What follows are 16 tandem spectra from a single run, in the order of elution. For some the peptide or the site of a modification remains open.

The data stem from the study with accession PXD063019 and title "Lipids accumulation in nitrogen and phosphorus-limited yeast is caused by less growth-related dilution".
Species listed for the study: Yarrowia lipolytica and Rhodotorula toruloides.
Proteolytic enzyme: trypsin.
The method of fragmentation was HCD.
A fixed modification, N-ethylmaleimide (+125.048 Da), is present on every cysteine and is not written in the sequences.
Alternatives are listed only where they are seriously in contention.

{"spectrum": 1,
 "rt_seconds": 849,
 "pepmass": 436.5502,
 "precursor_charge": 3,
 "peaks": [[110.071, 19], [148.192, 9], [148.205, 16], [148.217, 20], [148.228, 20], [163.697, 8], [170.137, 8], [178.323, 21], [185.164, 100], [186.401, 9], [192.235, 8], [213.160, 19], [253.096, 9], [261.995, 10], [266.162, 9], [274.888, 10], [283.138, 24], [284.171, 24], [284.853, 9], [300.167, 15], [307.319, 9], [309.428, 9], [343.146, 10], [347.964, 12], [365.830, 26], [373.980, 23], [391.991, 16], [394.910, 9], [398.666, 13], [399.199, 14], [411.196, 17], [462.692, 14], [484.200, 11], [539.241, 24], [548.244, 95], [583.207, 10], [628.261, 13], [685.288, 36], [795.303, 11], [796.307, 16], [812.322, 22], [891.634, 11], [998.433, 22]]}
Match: IVPGQQGGGDDHK
P(correct): 0.75
Also possible: none found
Ion assignments: 284.171 y2 +HK, 399.199 y3 +D, 628.261 y6 +GGD, 685.288 y7 +G, 343.146 y7^2+, 998.433 y10 +GQQ, 548.244 y11^2+ +P, 365.830 y11^3+, 213.160 b2 +IV, 266.162 y2-H2O, 398.666 y8-NH3^2+, 462.692 y9-NH3^2+, 539.241 y11-H2O^2+, 185.164 a2, 283.138 internal PGQ, 411.196 internal PGQQ, 110.071 immonium H

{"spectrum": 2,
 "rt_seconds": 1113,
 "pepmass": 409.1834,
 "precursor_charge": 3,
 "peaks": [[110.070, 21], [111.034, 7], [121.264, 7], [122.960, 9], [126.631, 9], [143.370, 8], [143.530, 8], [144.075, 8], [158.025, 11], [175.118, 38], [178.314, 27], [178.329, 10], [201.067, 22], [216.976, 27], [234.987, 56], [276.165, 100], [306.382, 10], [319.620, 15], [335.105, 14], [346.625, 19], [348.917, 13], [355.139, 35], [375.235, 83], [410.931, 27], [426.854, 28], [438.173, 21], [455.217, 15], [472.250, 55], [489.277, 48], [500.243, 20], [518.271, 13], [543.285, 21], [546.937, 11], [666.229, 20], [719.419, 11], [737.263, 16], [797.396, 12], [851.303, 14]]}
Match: GNHECANVTR
P(correct): 0.95
Also possible: none found
Modifications: only the fixed ones | Backbone bonds with an ion: 6 of 9 | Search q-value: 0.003
Ion assignments: 175.118 y1 +R, 276.165 y2 +T, 375.235 y3 +V, 489.277 y4 +N, 438.173 b4, 666.229 b5 +C, 737.263 b6 +A, 851.303 b7 +N, 472.250 y4-NH3, 543.285 y5-NH3, 144.075 a2, 110.070 immonium H

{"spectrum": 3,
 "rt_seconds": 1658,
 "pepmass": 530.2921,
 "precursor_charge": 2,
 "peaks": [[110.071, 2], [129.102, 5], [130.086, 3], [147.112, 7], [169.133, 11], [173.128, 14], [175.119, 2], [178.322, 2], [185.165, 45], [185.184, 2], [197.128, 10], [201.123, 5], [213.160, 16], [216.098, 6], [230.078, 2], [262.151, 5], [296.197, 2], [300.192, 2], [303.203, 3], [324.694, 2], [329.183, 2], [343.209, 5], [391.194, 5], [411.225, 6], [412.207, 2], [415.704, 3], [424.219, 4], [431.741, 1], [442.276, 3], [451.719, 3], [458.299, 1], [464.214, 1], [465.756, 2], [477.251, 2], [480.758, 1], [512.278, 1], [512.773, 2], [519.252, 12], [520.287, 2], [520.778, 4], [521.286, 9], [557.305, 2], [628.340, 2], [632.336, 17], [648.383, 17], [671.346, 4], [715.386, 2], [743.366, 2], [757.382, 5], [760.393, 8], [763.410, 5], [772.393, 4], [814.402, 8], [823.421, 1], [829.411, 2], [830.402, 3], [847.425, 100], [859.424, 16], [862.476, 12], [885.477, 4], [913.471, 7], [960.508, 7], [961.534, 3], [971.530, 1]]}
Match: VISQLQESR
P(correct): 0.99
Also possible: none found
Modifications: none | Backbone bonds with an ion: 8 of 8 | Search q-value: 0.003
Ion assignments: 175.119 y1 +R, 262.151 y2 +S, 391.194 y3 +E, 519.252 y4 +Q, 632.336 y5 +L, 760.393 y6 +Q, 847.425 y7 +S, 424.219 y7^2+, 960.508 y8 +I, 480.758 y8^2+, 213.160 b2 +VI, 300.192 b3 +S, 885.477 b8, 743.366 y6-NH3, 829.411 y7-H2O, 830.402 y7-NH3, 415.704 y7-NH3^2+, 411.225 b4-NH3, 185.165 a2, 521.286 p-H2O^2+, 173.128 internal IS-CO, 201.123 internal IS, 216.098 internal SQ, 329.183 internal ISQ

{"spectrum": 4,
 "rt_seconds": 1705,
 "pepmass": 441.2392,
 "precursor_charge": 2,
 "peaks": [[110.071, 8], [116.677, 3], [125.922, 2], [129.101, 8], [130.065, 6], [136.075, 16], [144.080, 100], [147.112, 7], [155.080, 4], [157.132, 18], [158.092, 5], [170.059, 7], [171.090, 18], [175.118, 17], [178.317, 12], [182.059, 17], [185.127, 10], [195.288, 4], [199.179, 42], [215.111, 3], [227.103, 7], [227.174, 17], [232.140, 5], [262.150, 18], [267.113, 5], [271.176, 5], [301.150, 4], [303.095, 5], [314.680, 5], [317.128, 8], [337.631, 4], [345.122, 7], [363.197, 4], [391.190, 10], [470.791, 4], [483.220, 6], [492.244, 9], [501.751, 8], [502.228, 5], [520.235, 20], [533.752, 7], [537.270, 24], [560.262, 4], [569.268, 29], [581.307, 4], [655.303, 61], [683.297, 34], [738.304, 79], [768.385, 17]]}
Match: ILYETSR
P(correct): 0.98
Also possible: none found
Modifications: none | Backbone bonds with an ion: 6 of 6 | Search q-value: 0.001
Ion assignments: 175.118 y1 +R, 262.150 y2 +S, 363.197 y3 +T, 492.244 y4 +E, 655.303 y5 +Y, 768.385 y6 +L, 227.174 b2 +IL, 158.092 y1-NH3, 199.179 a2, 136.075 immonium Y

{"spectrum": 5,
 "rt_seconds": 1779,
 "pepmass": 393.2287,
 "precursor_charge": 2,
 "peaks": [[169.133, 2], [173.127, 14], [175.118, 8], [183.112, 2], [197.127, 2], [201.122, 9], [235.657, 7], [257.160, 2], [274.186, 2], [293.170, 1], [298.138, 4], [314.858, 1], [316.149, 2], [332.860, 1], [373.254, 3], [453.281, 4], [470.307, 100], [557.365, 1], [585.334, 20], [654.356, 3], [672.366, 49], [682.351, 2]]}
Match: ISDPVVR
P(correct): 0.95
Also possible: none found
Modifications: none | Backbone bonds with an ion: 6 of 6 | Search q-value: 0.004
Ion assignments: 175.118 y1 +R, 274.186 y2 +V, 373.254 y3 +V, 470.307 y4 +P, 235.657 y4^2+, 585.334 y5 +D, 293.170 y5^2+, 672.366 y6 +S, 201.122 b2 +IS, 316.149 b3 +D, 257.160 y2-NH3, 453.281 y4-NH3, 654.356 y6-H2O, 183.112 b2-H2O, 298.138 b3-H2O, 173.127 a2, 169.133 internal PV-CO, 197.127 internal PV

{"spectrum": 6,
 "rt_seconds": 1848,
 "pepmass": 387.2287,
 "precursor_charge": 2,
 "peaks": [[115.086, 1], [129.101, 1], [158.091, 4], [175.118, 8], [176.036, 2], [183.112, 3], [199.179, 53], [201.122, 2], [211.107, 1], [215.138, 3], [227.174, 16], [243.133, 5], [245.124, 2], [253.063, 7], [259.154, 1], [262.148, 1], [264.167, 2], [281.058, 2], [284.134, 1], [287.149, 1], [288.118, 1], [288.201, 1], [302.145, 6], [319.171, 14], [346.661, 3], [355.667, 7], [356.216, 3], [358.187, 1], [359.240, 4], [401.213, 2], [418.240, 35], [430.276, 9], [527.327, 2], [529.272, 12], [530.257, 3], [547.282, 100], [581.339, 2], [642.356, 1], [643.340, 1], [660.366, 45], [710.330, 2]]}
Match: ILEVGSR
P(correct): 0.95
Also possible: none found
Modifications: none | Backbone bonds with an ion: 6 of 6 | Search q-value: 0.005
Ion assignments: 175.118 y1 +R, 262.148 y2 +S, 319.171 y3 +G, 418.240 y4 +V, 547.282 y5 +E, 660.366 y6 +L, 227.174 b2 +IL, 356.216 b3 +E, 158.091 y1-NH3, 245.124 y2-NH3, 302.145 y3-NH3, 401.213 y4-NH3, 529.272 y5-H2O, 530.257 y5-NH3, 642.356 y6-H2O, 643.340 y6-NH3, 199.179 a2, 215.138 internal LE-CO, 243.133 internal LE

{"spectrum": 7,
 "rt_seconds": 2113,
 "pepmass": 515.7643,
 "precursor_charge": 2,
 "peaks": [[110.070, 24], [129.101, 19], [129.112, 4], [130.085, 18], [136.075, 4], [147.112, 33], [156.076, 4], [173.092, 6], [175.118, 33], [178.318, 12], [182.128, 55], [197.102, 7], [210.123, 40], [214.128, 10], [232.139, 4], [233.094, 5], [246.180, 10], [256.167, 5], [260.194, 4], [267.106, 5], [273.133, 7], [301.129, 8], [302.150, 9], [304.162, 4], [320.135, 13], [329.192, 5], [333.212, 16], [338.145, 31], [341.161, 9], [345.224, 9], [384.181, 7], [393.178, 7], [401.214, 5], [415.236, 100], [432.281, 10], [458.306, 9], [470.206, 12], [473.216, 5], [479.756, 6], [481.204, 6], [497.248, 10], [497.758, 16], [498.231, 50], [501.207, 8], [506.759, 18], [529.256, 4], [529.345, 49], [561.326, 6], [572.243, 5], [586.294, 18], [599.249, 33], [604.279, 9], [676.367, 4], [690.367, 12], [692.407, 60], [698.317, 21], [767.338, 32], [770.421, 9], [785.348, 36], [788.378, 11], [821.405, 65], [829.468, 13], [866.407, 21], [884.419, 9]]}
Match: (pyro)-QVMQEVSVK
P(correct): 0.65
Also possible: none found
Ion assignments: 147.112 y1 +K, 246.180 y2 +V, 333.212 y3 +S, 432.281 y4 +V, 561.326 y5 +E, 470.206 b4, 599.249 b5 +E, 698.317 b6 +V, 785.348 b7 +S, 884.419 b8 +V, 129.101 y1-H2O, 130.085 y1-NH3, 767.338 b7-H2O, 866.407 b8-H2O, 506.759 p-H2O^2+
Another precursor seems to contribute: AEHYAILGR [z=2] - 175.118 y1, 232.139 y2, 338.145 b3, 345.224 y3, 458.306 y4, 501.207 b4, 529.345 y5, 572.243 b5, 692.407 y6, 829.468 y7

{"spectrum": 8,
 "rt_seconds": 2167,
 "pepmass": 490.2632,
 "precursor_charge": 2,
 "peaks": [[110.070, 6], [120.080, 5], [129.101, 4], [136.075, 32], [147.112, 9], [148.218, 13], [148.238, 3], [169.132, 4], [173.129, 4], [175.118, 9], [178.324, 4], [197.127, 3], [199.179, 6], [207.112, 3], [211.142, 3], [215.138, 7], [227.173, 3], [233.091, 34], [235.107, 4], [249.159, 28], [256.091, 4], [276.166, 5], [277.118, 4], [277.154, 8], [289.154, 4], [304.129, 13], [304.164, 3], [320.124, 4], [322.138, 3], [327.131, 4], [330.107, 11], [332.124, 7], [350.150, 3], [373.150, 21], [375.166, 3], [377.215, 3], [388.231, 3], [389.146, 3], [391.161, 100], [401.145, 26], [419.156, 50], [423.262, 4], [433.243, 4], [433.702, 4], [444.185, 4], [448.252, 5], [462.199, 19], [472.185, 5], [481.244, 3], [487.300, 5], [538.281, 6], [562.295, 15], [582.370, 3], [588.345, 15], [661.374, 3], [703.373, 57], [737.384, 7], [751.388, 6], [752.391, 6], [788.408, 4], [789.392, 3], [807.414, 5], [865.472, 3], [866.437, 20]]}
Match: LYDTVNVR
P(correct): 0.90
Also possible: none found
Modifications: none | Backbone bonds with an ion: 6 of 7 | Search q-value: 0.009
Ion assignments: 175.118 y1 +R, 388.231 y3 +NV, 487.300 y4 +V, 588.345 y5 +T, 703.373 y6 +D, 866.437 y7 +Y, 277.154 b2 +LY, 249.159 a2, 136.075 immonium Y

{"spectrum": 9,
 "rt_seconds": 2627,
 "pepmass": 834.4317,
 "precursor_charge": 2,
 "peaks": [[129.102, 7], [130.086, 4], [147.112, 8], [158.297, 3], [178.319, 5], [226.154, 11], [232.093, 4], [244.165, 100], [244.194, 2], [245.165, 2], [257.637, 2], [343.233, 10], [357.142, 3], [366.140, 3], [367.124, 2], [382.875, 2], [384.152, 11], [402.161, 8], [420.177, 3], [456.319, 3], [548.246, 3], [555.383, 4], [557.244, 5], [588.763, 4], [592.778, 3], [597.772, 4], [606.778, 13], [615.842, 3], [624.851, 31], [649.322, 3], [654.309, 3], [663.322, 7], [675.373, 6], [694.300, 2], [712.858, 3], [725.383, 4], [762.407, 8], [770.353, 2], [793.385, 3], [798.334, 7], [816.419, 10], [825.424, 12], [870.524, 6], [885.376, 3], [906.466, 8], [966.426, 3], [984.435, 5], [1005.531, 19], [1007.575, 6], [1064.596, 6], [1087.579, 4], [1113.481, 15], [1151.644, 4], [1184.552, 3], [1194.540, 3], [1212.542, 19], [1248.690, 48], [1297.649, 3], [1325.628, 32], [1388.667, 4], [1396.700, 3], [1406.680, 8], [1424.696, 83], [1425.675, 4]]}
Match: not identified

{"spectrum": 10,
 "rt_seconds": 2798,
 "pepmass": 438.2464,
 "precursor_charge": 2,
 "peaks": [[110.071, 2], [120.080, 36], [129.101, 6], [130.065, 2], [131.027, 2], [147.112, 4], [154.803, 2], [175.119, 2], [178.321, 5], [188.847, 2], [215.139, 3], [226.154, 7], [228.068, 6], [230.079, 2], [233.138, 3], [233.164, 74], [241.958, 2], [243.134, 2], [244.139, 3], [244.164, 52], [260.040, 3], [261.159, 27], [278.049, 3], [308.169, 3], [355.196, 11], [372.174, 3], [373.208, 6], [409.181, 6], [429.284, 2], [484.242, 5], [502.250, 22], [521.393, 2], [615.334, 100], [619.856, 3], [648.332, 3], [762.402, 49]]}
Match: LFIEEPK
P(correct): 0.98
Also possible: none found
Modifications: none | Backbone bonds with an ion: 6 of 6 | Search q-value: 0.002
Ion assignments: 147.112 y1 +K, 244.164 y2 +P, 373.208 y3 +E, 502.250 y4 +E, 615.334 y5 +I, 308.169 y5^2+, 762.402 y6 +F, 261.159 b2 +LF, 129.101 y1-H2O, 226.154 y2-H2O, 355.196 y3-H2O, 484.242 y4-H2O, 233.164 a2, 215.139 internal IE-CO, 243.134 internal IE, 372.174 internal IEE, 120.080 immonium F

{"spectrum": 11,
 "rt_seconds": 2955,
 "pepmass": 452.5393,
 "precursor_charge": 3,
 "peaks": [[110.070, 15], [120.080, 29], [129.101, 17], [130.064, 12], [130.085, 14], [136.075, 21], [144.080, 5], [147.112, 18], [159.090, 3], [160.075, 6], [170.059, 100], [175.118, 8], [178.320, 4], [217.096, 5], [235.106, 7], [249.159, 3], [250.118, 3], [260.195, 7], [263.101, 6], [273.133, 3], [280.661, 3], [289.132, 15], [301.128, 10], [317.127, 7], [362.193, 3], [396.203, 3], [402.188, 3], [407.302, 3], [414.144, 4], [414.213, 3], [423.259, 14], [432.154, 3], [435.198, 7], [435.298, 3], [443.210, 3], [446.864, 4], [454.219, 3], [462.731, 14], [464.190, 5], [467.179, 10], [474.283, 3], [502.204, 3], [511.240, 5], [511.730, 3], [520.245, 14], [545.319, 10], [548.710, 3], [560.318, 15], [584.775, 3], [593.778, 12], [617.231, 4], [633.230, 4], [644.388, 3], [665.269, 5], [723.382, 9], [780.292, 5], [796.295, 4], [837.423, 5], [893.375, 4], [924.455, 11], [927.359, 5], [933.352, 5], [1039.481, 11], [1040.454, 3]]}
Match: unidentified

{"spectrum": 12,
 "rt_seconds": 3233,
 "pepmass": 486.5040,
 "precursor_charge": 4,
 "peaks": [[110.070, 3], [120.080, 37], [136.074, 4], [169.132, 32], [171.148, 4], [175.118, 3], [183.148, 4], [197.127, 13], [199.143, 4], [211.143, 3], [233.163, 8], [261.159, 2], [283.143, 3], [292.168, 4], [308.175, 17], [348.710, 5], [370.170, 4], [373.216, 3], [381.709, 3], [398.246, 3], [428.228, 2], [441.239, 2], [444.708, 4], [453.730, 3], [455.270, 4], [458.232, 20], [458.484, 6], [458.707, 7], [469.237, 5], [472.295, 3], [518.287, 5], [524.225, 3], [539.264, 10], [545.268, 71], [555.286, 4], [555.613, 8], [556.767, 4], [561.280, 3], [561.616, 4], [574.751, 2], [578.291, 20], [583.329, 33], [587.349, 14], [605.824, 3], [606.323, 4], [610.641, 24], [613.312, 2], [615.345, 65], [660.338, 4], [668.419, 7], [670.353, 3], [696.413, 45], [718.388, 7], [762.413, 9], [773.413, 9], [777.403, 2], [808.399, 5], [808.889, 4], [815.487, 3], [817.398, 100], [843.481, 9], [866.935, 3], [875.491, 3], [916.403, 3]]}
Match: LPVPAREPCHMTLTPR
P(correct): 0.90
Also possible: none found
Modifications: only the fixed ones | Backbone bonds with an ion: 8 of 15 | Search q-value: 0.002
Ion assignments: 175.118 y1 +R, 373.216 y3 +TP, 587.349 y5 +TL, 718.388 y6 +M, 428.228 y7^2+ +H, 817.398 y13^2+, 545.268 y13^3+, 866.935 y14^2+ +V, 578.291 y14^3+, 610.641 y15^3+ +P, 458.232 y15^4+, 211.143 b2 +LP, 613.312 b10^2+, 808.399 y13-H2O^2+, 808.889 y13-NH3^2+, 183.148 a2, 110.070 immonium H, 458.484 y15^4+ isotope

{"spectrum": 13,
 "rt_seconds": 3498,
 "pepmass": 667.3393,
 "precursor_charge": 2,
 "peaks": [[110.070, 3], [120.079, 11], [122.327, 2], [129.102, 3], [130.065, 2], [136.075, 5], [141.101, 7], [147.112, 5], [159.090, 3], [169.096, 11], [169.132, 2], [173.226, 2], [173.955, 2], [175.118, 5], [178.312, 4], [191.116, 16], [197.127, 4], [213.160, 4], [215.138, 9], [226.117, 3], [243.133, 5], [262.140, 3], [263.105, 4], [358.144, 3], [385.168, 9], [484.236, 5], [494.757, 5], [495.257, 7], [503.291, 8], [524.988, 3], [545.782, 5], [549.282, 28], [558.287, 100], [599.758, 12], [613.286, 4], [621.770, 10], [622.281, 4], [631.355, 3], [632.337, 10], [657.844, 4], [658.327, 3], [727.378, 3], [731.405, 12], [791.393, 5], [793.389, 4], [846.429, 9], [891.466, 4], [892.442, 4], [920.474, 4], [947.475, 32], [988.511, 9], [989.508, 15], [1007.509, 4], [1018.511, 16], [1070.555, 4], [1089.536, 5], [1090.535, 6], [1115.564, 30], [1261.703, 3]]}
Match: AFPATDVESAIGR
P(correct): 0.99
Also possible: none found
Modifications: none | Backbone bonds with an ion: 8 of 12 | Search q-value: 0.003
Ion assignments: 175.118 y1 +R, 503.291 y5, 632.337 y6 +E, 731.405 y7 +V, 846.429 y8 +D, 947.475 y9 +T, 1018.511 y10 +A, 1115.564 y11 +P, 558.287 y11^2+, 549.282 y11-H2O^2+, 191.116 a2, 658.327 p-H2O^2+, 141.101 internal PA-CO, 169.096 internal PA, 385.168 internal PATD, 484.236 internal PATDV, 120.079 immonium F

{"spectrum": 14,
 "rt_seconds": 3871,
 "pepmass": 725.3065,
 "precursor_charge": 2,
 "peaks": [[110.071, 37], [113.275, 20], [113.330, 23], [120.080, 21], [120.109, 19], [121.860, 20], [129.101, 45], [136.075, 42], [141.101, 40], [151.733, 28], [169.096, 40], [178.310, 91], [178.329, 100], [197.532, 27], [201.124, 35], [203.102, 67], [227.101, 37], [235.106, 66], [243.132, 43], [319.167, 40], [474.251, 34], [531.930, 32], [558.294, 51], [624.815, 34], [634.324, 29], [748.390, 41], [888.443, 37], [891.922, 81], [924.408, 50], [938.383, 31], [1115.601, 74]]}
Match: no reliable match

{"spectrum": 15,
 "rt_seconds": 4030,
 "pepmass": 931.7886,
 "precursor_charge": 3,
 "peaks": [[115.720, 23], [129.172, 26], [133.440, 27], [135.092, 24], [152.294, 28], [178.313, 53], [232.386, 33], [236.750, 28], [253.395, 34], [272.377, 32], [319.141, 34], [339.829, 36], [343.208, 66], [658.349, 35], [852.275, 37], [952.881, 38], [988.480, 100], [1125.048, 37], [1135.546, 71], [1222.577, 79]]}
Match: GPSLISPHPSASPASNASFGSWTVDAPR
P(correct): 0.60
Also possible: none found
Ion assignments: 343.208 y3 +APR, 658.349 y6 +TVD, 988.480 y9 +GSW, 1135.546 y10 +F, 1222.577 y11 +S

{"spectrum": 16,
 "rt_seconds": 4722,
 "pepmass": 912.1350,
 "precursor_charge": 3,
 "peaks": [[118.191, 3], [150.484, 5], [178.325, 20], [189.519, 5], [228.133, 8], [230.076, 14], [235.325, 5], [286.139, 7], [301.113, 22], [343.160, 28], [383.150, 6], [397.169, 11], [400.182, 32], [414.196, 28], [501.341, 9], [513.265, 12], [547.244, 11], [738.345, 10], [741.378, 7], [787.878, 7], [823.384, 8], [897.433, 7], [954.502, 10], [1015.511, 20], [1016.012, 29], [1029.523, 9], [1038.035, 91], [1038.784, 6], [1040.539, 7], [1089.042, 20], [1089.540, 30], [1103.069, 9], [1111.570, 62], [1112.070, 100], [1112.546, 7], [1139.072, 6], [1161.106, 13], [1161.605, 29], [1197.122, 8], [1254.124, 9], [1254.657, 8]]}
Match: unidentified